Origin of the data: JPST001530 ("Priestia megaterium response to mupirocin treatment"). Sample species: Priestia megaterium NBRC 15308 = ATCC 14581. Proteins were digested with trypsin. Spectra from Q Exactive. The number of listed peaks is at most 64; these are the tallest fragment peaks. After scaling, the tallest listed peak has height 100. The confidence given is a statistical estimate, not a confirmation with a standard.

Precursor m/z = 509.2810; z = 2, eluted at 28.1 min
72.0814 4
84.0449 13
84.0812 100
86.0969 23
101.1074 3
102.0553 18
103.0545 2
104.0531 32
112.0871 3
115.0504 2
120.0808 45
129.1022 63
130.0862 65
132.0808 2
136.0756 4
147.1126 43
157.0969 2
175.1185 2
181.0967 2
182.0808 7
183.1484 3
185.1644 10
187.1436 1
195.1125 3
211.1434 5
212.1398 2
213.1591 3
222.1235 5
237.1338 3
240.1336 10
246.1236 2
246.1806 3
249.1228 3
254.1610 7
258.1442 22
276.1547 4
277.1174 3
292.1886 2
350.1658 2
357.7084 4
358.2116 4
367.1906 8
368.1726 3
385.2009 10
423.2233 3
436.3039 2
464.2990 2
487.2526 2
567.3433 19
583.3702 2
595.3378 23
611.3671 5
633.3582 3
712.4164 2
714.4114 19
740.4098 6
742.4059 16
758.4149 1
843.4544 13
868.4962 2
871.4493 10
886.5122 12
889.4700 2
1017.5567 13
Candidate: MPRPLFEK
Est. probability: 99%
Modified residues: none; Elemental formula: C47H76N12O11S; Intensity explained: 88%; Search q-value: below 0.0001; Source protein: Trigger factor (tig, A0A0B6AMQ8); Location: 49-56; Protein's organism: Priestia megaterium; Precursor neutral mass: 1016.547 Da; Stretches of unproven order: P2-R3, P4-L5
Marked peaks: 147.1126 -> y(1), 276.1547 -> y(2), 423.2233 -> y(3), 633.3582 -> y(5), 886.5122 -> y(7), 385.2009 -> b(3), 595.3378 -> b(5), 742.4059 -> b(6), 871.4493 -> b(7), 129.1022 -> y(1)-H2O, 130.0862 -> y(1)-NH3, 258.1442 -> y(2)-H2O, 868.4962 -> y(7)-H2O, 367.1906 -> b(3)-H2O, 368.1726 -> b(3)-NH3, 567.3433 -> a(5), 714.4114 -> a(6), 843.4544 -> a(7), 1017.5567 -> precursor, 183.1484 -> internal PL-CO, 211.1434 -> internal PL, 249.1228 -> internal FE-CO, 254.1610 -> internal PR, 277.1174 -> internal FE, 358.2116 -> internal PLF, 464.2990 -> internal PRPL, 487.2526 -> internal PLFE, 611.3671 -> internal PRPLF, 740.4098 -> internal PRPLFE, 84.0449 -> immonium E-H2O, 84.0812 -> immonium K-NH3, 86.0969 -> immonium L/I, 101.1074 -> immonium K, 102.0553 -> immonium E, 104.0531 -> immonium M, 112.0871 -> immonium R-NH3, 120.0808 -> immonium F